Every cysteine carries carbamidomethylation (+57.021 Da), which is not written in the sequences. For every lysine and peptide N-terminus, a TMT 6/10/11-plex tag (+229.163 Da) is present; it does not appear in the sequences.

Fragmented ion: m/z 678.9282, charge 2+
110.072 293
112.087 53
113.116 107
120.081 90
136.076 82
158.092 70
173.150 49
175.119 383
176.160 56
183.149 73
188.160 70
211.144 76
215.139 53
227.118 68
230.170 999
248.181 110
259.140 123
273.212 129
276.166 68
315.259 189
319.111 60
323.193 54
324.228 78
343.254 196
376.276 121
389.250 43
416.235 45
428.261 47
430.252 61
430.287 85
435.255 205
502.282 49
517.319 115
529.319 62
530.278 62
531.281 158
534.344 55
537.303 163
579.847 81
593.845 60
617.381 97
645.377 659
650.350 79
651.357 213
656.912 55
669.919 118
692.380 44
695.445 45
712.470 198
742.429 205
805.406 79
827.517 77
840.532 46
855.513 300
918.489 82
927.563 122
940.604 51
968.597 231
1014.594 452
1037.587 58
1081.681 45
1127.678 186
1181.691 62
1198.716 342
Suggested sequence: LSSQPLLLTR (confidence 0.45); or LSSQPLLITR (confidence 0.45)
Leucine and isoleucine cannot be told apart here.
Annotation under the best match:
ion	m/z
cleaved tag	230.170
b4	645.377
y9	1014.594
y1	175.119
b6	855.513
b7	968.597
b5	742.429
y6	712.470
b1	343.254
a1	315.259
y2-NH3	259.140
y8	927.563
prec-H2O 2+	669.919
b3	517.319
a4	617.381
b2	430.287
int. PLL	324.228
a6	827.517
int. PL	211.144
int. PL-CO	183.149
y1-NH3	158.092
y2	276.166
imm. R-NH3	112.087
int. LT	215.139
a7	940.604
y7	840.532
b8	1081.681
y6-NH3	695.445
y3	389.250

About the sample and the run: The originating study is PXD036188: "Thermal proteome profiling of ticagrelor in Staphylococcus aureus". Species of origin: Staphylococcus aureus. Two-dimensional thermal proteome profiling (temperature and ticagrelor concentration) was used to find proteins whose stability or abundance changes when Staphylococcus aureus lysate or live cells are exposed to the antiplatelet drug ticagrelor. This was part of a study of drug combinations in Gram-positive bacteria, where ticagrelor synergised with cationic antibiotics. Recorded for this sample: tmt mix: ticagrelor doses and temperatures (2D thermal proteome profiling). Proteins were cut into peptides with trypsin. Acquisition instrument: Q Exactive.